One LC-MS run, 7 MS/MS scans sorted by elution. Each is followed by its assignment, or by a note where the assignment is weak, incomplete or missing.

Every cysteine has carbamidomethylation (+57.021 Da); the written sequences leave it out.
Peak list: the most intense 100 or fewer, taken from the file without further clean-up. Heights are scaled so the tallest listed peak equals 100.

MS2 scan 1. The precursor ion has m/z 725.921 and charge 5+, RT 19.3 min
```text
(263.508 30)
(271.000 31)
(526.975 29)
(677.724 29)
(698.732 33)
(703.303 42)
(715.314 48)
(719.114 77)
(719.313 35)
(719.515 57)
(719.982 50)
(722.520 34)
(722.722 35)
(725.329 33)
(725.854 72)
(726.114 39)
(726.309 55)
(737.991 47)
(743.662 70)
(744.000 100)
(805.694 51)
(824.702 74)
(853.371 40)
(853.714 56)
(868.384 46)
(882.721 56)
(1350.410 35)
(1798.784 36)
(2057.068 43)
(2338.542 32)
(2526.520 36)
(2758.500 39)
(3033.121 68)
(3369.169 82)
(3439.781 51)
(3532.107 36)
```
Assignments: none made
Putative peptide: no reliable match

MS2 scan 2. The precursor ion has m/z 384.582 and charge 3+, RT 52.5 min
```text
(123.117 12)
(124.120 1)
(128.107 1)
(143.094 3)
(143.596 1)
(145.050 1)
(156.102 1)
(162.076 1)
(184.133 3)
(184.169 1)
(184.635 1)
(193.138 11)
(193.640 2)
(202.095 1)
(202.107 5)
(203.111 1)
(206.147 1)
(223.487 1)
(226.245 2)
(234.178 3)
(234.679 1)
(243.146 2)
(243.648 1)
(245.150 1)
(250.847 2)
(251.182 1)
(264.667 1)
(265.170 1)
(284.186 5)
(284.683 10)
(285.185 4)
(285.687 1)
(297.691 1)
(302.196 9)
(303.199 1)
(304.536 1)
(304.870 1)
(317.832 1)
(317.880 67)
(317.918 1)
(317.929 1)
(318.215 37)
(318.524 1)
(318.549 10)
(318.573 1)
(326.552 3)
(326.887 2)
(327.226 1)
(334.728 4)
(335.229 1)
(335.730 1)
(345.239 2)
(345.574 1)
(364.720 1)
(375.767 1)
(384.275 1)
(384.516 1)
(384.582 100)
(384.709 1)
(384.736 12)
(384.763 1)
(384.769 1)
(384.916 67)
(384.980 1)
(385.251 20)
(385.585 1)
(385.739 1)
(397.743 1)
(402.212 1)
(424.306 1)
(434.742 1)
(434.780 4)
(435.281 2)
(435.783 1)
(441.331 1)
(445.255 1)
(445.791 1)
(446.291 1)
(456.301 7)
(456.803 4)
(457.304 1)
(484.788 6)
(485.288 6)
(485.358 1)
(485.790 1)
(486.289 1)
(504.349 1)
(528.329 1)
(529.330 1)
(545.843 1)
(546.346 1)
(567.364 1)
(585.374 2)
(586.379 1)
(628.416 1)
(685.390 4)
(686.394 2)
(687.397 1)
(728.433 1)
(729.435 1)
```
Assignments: none made
Putative peptide: no reliable match

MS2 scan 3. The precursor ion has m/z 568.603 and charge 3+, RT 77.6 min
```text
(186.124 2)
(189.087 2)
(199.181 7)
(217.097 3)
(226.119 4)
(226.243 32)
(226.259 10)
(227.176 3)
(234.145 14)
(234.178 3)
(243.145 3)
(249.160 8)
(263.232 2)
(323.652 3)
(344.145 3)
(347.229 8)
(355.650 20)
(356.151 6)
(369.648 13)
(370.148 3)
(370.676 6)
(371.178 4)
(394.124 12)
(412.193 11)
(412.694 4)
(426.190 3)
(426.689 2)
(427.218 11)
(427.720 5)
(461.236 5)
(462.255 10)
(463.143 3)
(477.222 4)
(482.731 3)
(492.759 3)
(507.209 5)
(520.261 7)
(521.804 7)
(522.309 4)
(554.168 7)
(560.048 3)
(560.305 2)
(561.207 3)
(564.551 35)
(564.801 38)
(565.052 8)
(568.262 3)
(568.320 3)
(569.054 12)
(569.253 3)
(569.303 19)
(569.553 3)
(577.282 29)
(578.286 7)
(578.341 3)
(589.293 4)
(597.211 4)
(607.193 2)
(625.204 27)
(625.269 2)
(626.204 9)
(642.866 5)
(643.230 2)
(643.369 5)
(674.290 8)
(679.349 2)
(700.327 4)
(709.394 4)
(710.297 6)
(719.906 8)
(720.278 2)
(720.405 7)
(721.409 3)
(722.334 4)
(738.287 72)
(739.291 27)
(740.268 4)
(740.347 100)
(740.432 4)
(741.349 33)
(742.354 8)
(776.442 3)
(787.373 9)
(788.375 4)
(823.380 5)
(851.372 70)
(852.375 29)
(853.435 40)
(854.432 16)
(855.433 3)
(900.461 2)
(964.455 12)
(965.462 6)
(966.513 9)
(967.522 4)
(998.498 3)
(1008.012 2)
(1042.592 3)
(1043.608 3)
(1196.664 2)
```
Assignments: none made
Putative peptide: no confident match

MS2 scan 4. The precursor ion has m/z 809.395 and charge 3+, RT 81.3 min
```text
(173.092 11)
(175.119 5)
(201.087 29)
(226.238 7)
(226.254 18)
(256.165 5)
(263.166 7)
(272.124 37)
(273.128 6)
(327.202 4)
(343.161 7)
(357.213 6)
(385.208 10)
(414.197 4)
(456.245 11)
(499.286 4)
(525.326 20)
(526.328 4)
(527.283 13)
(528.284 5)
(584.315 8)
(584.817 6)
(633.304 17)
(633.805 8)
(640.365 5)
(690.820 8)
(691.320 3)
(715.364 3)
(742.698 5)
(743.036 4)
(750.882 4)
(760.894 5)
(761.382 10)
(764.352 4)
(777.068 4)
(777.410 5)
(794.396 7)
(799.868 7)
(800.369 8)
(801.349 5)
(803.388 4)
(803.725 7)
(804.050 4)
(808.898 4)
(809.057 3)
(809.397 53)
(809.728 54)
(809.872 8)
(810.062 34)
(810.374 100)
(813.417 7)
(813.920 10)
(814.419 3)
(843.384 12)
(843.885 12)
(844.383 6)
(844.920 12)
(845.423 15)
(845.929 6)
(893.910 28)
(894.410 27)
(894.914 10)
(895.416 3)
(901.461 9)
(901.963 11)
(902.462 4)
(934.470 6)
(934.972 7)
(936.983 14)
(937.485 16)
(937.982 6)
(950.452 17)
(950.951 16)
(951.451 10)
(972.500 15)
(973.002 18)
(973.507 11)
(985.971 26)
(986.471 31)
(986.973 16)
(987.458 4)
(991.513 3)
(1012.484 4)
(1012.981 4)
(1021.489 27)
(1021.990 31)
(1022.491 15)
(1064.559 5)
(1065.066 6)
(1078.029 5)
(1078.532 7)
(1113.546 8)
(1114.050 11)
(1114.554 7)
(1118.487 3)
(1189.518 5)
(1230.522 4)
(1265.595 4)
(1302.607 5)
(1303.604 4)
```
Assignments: none made
Putative peptide: none found

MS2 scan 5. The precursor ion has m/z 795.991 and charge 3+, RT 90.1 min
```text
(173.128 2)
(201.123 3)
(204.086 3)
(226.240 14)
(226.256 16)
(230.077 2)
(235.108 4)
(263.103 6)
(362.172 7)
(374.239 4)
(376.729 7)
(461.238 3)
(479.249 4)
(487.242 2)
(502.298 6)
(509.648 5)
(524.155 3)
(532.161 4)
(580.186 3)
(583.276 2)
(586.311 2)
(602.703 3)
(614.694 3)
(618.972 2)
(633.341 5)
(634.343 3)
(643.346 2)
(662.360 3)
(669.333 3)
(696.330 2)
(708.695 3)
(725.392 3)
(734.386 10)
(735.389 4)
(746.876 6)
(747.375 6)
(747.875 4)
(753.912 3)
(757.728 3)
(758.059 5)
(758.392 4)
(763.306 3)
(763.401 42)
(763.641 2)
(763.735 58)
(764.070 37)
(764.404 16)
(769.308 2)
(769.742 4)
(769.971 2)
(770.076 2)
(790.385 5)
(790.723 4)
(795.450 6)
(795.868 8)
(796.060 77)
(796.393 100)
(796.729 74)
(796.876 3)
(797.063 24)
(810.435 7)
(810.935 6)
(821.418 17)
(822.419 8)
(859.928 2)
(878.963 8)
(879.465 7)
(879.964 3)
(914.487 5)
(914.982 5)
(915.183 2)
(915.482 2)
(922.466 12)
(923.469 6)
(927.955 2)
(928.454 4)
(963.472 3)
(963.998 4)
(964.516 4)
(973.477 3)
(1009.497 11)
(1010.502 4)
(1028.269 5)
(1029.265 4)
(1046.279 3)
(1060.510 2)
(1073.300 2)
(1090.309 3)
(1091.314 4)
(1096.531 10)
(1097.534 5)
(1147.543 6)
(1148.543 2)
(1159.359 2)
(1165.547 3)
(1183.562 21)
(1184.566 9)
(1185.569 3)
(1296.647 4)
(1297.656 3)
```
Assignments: none made
Putative peptide: no reliable match

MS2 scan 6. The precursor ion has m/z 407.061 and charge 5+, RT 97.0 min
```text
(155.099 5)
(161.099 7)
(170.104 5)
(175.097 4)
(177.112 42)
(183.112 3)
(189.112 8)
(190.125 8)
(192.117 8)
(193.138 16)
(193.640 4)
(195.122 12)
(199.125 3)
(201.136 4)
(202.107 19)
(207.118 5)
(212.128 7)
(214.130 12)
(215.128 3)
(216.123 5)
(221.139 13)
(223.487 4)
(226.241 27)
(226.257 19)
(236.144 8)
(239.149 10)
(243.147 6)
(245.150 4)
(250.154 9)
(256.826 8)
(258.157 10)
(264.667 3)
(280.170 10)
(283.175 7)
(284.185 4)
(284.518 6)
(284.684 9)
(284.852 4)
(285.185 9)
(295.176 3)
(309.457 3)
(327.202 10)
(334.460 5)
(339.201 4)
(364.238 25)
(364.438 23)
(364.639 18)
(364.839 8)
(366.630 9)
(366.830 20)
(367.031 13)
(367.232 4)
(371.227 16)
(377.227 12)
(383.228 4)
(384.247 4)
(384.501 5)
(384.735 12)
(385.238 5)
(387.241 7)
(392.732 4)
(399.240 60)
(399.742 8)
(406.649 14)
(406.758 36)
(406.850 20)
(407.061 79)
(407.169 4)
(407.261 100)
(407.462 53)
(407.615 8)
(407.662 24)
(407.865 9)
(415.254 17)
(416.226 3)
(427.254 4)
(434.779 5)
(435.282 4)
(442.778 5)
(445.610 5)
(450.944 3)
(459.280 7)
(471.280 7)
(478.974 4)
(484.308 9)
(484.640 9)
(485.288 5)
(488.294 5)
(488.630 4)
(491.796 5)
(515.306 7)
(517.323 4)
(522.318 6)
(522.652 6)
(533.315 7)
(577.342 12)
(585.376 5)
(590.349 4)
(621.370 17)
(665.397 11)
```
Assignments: none made
Putative peptide: no peptide assigned

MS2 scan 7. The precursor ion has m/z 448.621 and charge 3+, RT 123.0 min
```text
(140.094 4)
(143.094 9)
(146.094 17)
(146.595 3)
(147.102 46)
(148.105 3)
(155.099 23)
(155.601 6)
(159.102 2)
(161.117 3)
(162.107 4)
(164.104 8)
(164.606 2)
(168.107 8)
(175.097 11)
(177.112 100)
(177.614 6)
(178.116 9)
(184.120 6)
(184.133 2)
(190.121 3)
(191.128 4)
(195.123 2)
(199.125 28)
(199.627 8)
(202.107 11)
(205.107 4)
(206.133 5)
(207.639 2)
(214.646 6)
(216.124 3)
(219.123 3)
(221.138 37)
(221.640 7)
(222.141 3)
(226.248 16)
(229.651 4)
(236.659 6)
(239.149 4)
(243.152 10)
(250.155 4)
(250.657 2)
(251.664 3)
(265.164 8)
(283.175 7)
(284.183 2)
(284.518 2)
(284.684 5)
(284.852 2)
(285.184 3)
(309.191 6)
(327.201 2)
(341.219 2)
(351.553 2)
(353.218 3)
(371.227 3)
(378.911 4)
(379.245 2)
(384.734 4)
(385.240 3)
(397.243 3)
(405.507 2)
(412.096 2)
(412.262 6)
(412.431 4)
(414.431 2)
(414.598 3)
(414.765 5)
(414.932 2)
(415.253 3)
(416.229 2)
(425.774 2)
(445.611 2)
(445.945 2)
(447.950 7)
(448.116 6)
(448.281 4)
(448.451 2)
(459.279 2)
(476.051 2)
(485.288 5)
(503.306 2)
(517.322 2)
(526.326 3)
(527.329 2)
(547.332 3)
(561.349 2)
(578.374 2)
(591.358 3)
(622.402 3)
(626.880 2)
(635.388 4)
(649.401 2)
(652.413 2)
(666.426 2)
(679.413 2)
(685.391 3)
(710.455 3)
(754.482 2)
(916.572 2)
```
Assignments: none made
Putative peptide: none found

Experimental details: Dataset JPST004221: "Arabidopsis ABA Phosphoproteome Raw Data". The biological material was derived from Arabidopsis thaliana. Sample conditions: strain: Col-0; genotype: wild type; material: root; treatment: abscisic acid (ABA); dose: 50 µM; time: 0 min; extract: phosphopeptide enrichment (HAMMOC). Protein cleavage by trypsin. These are HCD spectra acquired on Q Exactive.